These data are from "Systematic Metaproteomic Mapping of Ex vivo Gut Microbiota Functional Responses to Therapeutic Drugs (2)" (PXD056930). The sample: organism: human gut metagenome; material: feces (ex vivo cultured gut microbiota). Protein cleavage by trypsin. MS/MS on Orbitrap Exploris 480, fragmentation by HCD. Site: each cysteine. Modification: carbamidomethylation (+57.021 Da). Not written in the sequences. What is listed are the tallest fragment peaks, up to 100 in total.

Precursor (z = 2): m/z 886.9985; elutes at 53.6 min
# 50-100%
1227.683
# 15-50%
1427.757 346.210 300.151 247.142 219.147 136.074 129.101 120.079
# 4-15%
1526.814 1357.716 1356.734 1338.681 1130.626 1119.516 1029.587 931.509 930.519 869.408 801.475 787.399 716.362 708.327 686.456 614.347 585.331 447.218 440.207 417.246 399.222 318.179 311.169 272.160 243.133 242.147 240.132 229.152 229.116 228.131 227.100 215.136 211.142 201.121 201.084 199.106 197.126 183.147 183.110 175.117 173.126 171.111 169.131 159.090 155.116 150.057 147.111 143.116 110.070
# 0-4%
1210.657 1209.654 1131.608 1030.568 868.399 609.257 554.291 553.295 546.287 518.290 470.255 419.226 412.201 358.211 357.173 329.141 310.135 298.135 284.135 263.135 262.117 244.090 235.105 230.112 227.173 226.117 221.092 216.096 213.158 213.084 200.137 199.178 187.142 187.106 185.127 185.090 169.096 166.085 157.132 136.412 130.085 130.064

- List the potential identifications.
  {"VFVAEPTVEDTIAILR": "99%"}

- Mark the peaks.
  y1 at 175.117, y6 at 686.456, y7 at 801.475, y8 at 930.519, y9 at 1029.587, y10 at 1130.626, y11 at 1227.683, y11++ at 614.347, y12 at 1356.734, y13 at 1427.757, y14 at 1526.814, b2 at 247.142, b3 at 346.210, b4 at 417.246, b5 at 546.287, y11-H2O at 1209.654, y11-NH3 at 1210.657, a2 at 219.147, a5 at 518.290, internal VA-CO at 143.116, internal IA-CO at 157.132, internal VA at 171.111, internal TV-CO at 173.126, internal TV-H2O at 183.110, internal IA at 185.127, internal TI-CO at 187.142, internal TI-H2O at 197.126, internal PT at 199.106, internal IL-CO at 199.178, internal AE at 201.084, internal TV at 201.121, internal TI at 215.136, internal EP at 227.100, internal IL at 227.173, internal VE at 229.116, internal AEP at 298.135, internal VAE at 300.151, internal FVA at 318.179, internal FVAE at 447.218, imm(F) at 120.079

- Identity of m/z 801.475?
  The identity of the m/z 801.475 peak is y7: the last 7 residues (DTIAILR), charge 1+.